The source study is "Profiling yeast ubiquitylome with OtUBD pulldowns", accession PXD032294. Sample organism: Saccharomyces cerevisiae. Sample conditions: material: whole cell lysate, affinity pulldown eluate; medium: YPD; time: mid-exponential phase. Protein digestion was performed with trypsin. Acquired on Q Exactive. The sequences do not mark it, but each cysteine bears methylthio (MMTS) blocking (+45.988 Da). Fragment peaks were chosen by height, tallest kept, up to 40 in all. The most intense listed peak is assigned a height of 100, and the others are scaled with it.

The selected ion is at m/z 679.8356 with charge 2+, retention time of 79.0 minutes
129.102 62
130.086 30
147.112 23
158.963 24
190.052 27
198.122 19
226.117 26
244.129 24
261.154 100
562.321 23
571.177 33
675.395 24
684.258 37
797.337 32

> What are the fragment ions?
147.112 is y1 +K, 261.154 is y2 +N, 562.321 is y5 +STI, 675.395 is y6 +I, 190.052 is b1 +(+42.01)-M(+15.99), 571.177 is b4 +DEH, 684.258 is b5 +L, 797.337 is b6 +I, 129.102 is y1-H2O, 130.086 is y1-NH3, 244.129 is y2-NH3

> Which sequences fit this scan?
(+42.01)-M(+15.99)DEHLISTINK (prob. 99%)

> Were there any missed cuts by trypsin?
Missed cleavages: none.